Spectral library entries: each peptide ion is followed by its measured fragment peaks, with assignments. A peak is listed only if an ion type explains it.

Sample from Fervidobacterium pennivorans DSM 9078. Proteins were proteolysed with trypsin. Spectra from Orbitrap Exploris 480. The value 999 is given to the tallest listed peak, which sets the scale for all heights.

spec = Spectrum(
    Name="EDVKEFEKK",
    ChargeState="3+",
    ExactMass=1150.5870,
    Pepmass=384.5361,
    mz_array=[120.081, 129.102, 129.594, 130.086, 147.113, 217.081, 227.066, 245.077, 275.207, 303.180, 331.680, 378.532, 386.239, 396.222, 404.248, 404.734, 503.255, 511.779, 551.323, 583.274, 662.357, 680.361, 808.462],
    intensity_array=[260, 999, 32, 98, 178, 62, 60, 38, 95, 38, 49, 94, 62, 29, 41, 68, 37, 26, 54, 66, 48, 94, 26],
    ion=["imm(F)", "y1-H2O", "y2-NH3++", "y1-NH3", "y1", "a2", "b2-H2O", "b2", "y2", "y7+++", "y5-H2O++", "p-H2O+++", "y3-H2O", "y6-NH3++", "y3", "y6++", "b8++", "y8++", "y4", "b5-H2O", "y5-H2O", "y5", "y6"]
)
Est. probability: 99%

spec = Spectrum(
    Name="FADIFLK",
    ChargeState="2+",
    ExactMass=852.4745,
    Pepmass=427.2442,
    mz_array=[120.081, 129.102, 130.086, 147.113, 191.118, 201.123, 219.113, 229.118, 233.165, 242.185, 260.197, 261.160, 300.155, 334.140, 376.186, 407.265, 419.230, 447.223, 520.349, 635.377, 706.413],
    intensity_array=[999, 54, 36, 69, 182, 30, 48, 57, 23, 13, 87, 31, 68, 28, 68, 68, 23, 50, 46, 110, 138],
    ion=["imm(F)", "y1-H2O", "y1-NH3", "y1", "a2", "internal DI-CO", "b2", "internal DI", "internal IF-CO", "y2-H2O", "y2", "internal IF", "internal ADI", "b3", "internal DIF", "y3", "a4", "b4", "y4", "y5", "y6"]
)
Est. probability: 99%

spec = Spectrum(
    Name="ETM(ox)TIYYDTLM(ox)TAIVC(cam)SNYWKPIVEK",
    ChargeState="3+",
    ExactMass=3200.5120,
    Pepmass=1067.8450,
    mz_array=[129.102, 136.076, 147.113, 231.078, 249.090, 258.146, 276.154, 310.212, 360.123, 362.175, 375.225, 378.133, 380.145, 461.169, 479.179, 574.254, 585.360, 713.457, 737.317, 899.540, 1062.591, 1142.563, 1176.641, 1263.672, 1305.633, 1423.703, 1522.771, 1635.856, 1706.893, 1807.936],
    intensity_array=[189, 226, 140, 228, 319, 113, 158, 88, 379, 125, 203, 164, 98, 818, 245, 357, 999, 298, 138, 162, 105, 103, 85, 192, 193, 538, 535, 317, 168, 178],
    ion=["y1-H2O", "imm(Y)", "y1", "internal TM(ox)-H2O", "internal TM(ox)", "y2-H2O", "y2", "internal PIV", "b3-H2O", "internal M(ox)TI", "y3", "b3", "internal YDT", "b4-H2O", "b4", "b5-H2O", "y5", "y6", "b6-H2O", "y7", "y8", "y19++", "y9", "y10", "y21++", "y11", "y12", "y13", "y14", "y15"]
)
Est. probability: 99%

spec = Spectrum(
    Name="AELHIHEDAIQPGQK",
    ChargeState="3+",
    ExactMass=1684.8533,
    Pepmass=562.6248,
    mz_array=[129.102, 130.086, 147.113, 155.081, 173.092, 201.087, 223.155, 251.150, 258.143, 275.171, 283.142, 332.194, 351.190, 364.235, 380.193, 412.219, 429.246, 451.230, 473.225, 508.743, 540.280, 557.306, 564.312, 686.854, 701.376, 741.425, 743.393, 799.405, 856.452, 945.449, 985.494, 1016.478, 1122.552, 1129.565],
    intensity_array=[584, 171, 249, 189, 515, 437, 174, 314, 124, 74, 404, 126, 88, 94, 76, 85, 999, 138, 469, 301, 296, 103, 121, 89, 81, 102, 101, 164, 134, 134, 130, 230, 176, 100],
    ion=["y1-H2O", "y1-NH3", "y1", "internal PG", "a2", "b2", "internal LH-CO", "internal LH", "y2-NH3", "y2", "internal QPG", "y3", "b6++", "internal LHI", "internal ELH", "y4-NH3", "y4", "b4", "b8++", "b9++", "y5-NH3", "y5", "b5", "y12++", "b6", "y7", "y13++", "y14-NH3++", "y8", "b8", "y9", "b9", "y10", "b10"]
)
Est. probability: 99%